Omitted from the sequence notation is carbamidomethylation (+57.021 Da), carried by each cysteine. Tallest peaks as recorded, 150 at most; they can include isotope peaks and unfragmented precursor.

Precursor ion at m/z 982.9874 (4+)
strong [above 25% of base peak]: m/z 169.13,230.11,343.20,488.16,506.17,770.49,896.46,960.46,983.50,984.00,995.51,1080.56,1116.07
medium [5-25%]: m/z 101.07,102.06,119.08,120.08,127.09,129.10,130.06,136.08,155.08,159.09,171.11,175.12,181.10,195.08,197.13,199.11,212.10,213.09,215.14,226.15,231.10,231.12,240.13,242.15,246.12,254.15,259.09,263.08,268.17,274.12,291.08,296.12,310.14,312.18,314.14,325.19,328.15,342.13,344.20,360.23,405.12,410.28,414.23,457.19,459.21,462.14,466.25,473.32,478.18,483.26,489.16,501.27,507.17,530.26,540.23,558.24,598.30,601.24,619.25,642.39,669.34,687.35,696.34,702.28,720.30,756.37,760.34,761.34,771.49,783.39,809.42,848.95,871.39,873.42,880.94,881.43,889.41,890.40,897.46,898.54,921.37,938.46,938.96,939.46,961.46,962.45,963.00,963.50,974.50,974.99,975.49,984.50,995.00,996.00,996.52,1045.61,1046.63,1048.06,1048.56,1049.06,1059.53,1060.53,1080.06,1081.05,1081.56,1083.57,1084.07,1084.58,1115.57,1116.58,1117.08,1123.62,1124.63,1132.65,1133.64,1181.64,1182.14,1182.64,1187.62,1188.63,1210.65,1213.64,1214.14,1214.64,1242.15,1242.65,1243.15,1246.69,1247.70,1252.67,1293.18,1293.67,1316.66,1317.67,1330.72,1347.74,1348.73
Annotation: 175.12 (y1 +R) | 312.18 (y2 +H) | 459.21 (y3 +M(ox)) | 760.34 (y6 +TEA) | 873.42 (y7 +I) | 960.46 (y8 +S) | 1059.53 (y9 +V) | 1187.62 (y10 +K) | 1316.66 (y11 +E) | 880.94 (y15++) | 938.46 (y16++ +D) | 995.00 (y17++ +L) | 1080.06 (y19++ +GI) | 1115.57 (y20++ +A) | 1213.64 (y22++ +PV) | 809.42 (y22+++) | 1242.15 (y23++ +G) | 230.11 (b2 +TQ) | 343.20 (b3 +L) | 414.23 (b4 +A) | 501.27 (b5 +S) | 687.35 (b6 +W) | 889.41 (b8 +SD) | 696.34 (y6-CH4SO) | 896.46 (y8-CH4SO) | 1123.62 (y10-CH4SO) | 848.95 (y15-CH4SO++) | 963.00 (y17-CH4SO++) | 1048.06 (y19-CH4SO++) | 1083.57 (y20-CH4SO++) | 212.10 (b2-H2O) | 213.09 (b2-NH3) | 325.19 (b3-H2O) | 483.26 (b5-H2O) | 669.34 (b6-H2O) | 756.37 (b7-H2O) | 242.15 (int AGI) | 254.15 (int GPV) | 268.17 (int PVA) | 296.12 (int DPT-H2O) | 310.14 (int PTE-H2O) | 314.14 (int DPT) | 328.15 (int PTE) | 457.19 (int PTEE) | 558.24 (int PTEET) | 101.07 (Q immonium) | 102.06 (E immonium) | 159.09 (W immonium) | 231.12 (b2 iso1) | 344.20 (b3 iso1) | 761.34 (y6 iso1) | 897.46 (y8-CH4SO iso1) | 938.96 (y16++ iso1) | 939.46 (y16++ iso2) | 961.46 (y8 iso1) | 963.50 (y17-CH4SO++ iso1) | 1048.56 (y19-CH4SO++ iso1) | 1049.06 (y19-CH4SO++ iso2) | 1060.53 (y9 iso1) | 1080.56 (y19++ iso1) | 1081.05 (y19++ iso2) | 1081.56 (y19++ iso3) | 1084.07 (y20-CH4SO++ iso1) | 1084.58 (y20-CH4SO++ iso2) | 1116.07 (y20++ iso1) | 1116.58 (y20++ iso2) | 1117.08 (y20++ iso3) | 1124.63 (y10-CH4SO iso1) | 1188.63 (y10 iso1) | 1214.14 (y22++ iso1) | 1214.64 (y22++ iso2) | 1242.65 (y23++ iso1) | 1243.15 (y23++ iso2) | 1317.67 (y11 iso1)
Assignment: TQLASWSDPTEETGPVAGILDTETLEKVSITEAM(ox)HR, probability 99%
Formula: C168H270N44O62S; Calculated mass: 3927.9048 Da; Matched intensity: 52%; Protein: Plectin (PLEC, Q15149); Residues: 4402-4437; Organism: Homo sapiens; Neutral mass: 3927.920 Da

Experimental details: Sample source (organism): Homo sapiens. Experimental condition: material: peripheral blood mononuclear cells; treatment: inflammatory stimulation; extract: nuclear proteins; method: Q Exactive LC-MS/MS. Cleaved with trypsin. The method of fragmentation was HCD.